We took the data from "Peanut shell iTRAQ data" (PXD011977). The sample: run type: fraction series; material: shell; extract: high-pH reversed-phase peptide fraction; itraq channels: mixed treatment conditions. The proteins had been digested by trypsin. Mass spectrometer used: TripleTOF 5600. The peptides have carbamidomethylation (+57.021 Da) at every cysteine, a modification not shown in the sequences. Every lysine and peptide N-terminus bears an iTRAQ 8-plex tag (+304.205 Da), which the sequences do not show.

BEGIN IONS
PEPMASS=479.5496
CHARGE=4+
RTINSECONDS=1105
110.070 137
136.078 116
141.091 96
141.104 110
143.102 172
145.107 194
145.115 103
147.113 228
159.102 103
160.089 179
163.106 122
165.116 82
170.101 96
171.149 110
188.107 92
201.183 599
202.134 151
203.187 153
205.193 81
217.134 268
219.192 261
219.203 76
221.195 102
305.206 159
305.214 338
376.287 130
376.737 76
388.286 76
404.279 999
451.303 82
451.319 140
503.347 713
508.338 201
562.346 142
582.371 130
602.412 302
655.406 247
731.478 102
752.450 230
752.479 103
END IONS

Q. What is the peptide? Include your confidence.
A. VVVEKPFGK (near certain)

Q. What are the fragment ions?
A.
451.319	y1
508.338	y2
655.406	y3
752.450	y4
376.737	y4^2
404.279	b1
503.347	b2
602.412	b3
376.287	a1
305.214	cleaved tag

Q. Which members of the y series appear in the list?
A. y1, y2, y3 and y4.